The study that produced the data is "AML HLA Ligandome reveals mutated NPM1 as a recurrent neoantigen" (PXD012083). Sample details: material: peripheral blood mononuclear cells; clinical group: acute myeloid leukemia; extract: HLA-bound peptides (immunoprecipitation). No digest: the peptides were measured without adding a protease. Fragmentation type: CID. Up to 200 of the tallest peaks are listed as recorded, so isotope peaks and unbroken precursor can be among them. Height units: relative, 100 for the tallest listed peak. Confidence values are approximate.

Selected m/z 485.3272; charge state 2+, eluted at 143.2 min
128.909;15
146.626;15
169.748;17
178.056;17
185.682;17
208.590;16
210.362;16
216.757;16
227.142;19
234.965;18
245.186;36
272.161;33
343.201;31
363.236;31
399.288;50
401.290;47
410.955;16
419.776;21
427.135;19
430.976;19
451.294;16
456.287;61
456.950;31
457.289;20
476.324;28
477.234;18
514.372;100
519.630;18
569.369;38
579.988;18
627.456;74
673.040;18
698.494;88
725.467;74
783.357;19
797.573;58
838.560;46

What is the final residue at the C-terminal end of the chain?
L/I (leucine or isoleucine).

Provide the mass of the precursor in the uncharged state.
The expression (m/z − 1.00728) × 2 evaluates to 968.640 Da.

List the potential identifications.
{"TAVALLRLL": "99%"}

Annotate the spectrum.
514.372 = y4+, 698.494 = y6+, 725.467 = b7+, 627.456 = y5+, 456.287 = b5+, 797.573 = y7+, 399.288 = y7++, 401.290 = y3+, 838.560 = b8+, 569.369 = b6+, 245.186 = y2+, 272.161 = b3+, 343.201 = b4+, 363.236 = b7++, 476.324 = precursor-H2O++, 419.776 = b8++, 457.289 = b5+ isotope